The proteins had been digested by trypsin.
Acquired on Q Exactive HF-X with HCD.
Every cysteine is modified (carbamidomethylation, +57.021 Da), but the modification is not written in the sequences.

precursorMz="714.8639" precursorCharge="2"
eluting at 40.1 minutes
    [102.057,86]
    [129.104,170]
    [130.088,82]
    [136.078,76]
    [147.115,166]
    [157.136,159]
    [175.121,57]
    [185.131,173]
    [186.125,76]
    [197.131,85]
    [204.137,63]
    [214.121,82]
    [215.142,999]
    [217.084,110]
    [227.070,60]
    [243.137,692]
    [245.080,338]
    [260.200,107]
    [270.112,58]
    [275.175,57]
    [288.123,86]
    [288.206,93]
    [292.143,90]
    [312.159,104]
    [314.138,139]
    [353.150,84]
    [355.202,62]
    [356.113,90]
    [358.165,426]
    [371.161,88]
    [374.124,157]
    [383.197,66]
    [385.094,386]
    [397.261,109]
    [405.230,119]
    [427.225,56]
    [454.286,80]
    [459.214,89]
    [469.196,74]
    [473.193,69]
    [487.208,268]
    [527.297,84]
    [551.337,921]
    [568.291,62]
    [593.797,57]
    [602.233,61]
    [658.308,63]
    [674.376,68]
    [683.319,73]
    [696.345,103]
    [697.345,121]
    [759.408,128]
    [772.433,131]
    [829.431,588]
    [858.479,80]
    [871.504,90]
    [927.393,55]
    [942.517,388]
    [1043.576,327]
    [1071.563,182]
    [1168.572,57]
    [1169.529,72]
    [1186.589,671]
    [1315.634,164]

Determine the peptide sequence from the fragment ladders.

The neutral mass calculated from the precursor m/z 714.8639 and charge 2+ is 1427.713 Da.

Starting from water plus a proton (19.018), the y series reads from the C-terminus:
y1 147.115: +128.097 = K
y2 260.200: +113.085 = L/I
y3 397.261: +137.061 = H
y4 454.286: +57.025 = G
y5 551.337: +97.051 = P
y7 829.431: +278.094 = maybe D + Y, or F + M, or M + M(+15.99); order not shown
y8 942.517: +113.086 = L/I
y9 1071.563: +129.046 = E
y10 1186.589: +115.026 = D
y11 1315.634: +129.045 = E
Going from the last y ion to the whole peptide (MH+): 113.09 = L/I

Reading from the N-terminal end, the b series starts at a proton (1.007):
b2 243.137: +242.130 = maybe E + L/I, or K + N; order not shown
b3 358.165: +115.028 = D
b4 487.208: +129.043 = E
b? 1169.529: +682.321 = an unassigned stretch
Remaining mass between the last b ion and MH+ - H2O: 241.18 = maybe K + L/I; order not shown

Putting the steps together: LEDEL(278.094 Da)PGHLK. This is not a full sequence. Each L may be isoleucine.

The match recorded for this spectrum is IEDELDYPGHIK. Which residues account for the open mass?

278.094 Da is DY, whose residues add up to 278.090.
The whole peptide comes to 1427.693 Da, against 1427.713 measured.

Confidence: near certain
Fragment assignments: [(102.057, "Imm-E"), (129.104, "y1-H2O"), (130.088, "y1-NH3"), (136.078, "Imm-Y"), (147.115, "y1"), (215.142, "a2"), (217.084, "internal ED-CO"), (227.070, "internal ED-H2O"), (243.137, "b2"), (245.080, "internal ED"), (260.200, "y2"), (292.143, "internal PGH"), (356.113, "internal EDE-H2O"), (358.165, "b3"), (374.124, "internal EDE"), (397.261, "y3"), (405.230, "internal PGHI"), (454.286, "y4"), (459.214, "a4"), (469.196, "b4-H2O"), (473.193, "internal DELD"), (487.208, "b4"), (551.337, "y5"), (593.797, "y10++"), (829.431, "y7"), (942.517, "y8"), (1071.563, "y9"), (1168.572, "y10-H2O"), (1169.529, "b10"), (1186.589, "y10"), (1315.634, "y11")]